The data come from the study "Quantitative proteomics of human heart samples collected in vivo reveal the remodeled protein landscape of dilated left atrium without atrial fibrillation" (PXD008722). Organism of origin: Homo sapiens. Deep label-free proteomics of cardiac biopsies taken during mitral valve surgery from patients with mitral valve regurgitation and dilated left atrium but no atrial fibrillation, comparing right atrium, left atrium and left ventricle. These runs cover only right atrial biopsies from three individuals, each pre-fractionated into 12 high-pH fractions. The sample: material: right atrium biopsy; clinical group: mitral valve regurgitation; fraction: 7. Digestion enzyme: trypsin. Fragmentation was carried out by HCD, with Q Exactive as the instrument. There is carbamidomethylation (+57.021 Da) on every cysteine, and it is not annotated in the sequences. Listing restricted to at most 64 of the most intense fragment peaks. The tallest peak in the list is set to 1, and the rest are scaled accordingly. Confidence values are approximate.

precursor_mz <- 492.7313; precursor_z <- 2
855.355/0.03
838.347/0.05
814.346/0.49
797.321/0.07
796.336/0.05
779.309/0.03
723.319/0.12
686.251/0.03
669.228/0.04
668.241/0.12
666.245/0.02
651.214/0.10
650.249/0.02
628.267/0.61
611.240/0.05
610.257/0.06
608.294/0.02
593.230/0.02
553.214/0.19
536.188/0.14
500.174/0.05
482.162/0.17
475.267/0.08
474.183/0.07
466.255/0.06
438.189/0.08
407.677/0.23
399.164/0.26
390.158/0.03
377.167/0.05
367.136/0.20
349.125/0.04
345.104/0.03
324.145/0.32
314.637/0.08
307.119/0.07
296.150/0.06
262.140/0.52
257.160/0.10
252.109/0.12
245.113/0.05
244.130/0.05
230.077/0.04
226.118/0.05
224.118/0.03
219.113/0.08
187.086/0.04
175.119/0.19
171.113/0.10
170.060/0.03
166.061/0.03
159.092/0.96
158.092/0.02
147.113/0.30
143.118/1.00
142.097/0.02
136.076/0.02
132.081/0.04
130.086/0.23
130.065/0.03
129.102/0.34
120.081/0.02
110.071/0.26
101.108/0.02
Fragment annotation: 147.113 (y(1)), 262.140 (y(2)), 377.167 (y(3)), 628.267 (y(5)), 314.637 (y(5)^2), 814.346 (y(6)), 407.677 (y(6)^2), 171.113 (b(2)), 608.294 (b(5)), 723.319 (b(6)), 838.347 (b(7)), 129.102 (y(1)-H2O), 130.086 (y(1)-NH3), 244.130 (y(2)-H2O), 245.113 (y(2)-NH3), 474.183 (y(4)-NH3), 610.257 (y(5)-H2O), 611.240 (y(5)-NH3), 796.336 (y(6)-H2O), 797.321 (y(6)-NH3), 399.164 (y(6)-NH3^2), 143.118 (a(2)), 230.077 (int ND), 252.109 (int HN), 296.150 (int WH-CO), 324.145 (int WH), 345.104 (int NDN(+0.98)), 367.136 (int HND), 438.189 (int WHN), 482.162 (int HNDN(+0.98)), 553.214 (int WHND), 101.108 (imm K), 110.071 (imm H), 159.092 (imm W)
Leading candidate: GIWHNDN(+0.98)K
Confidence: 99%
Modified residues: deamidation on N7
Formula: C43H61N13O14
Theoretical neutral mass: 983.4461 Da
Precursor error: +2.0 ppm
Share of listed intensity explained: 82%
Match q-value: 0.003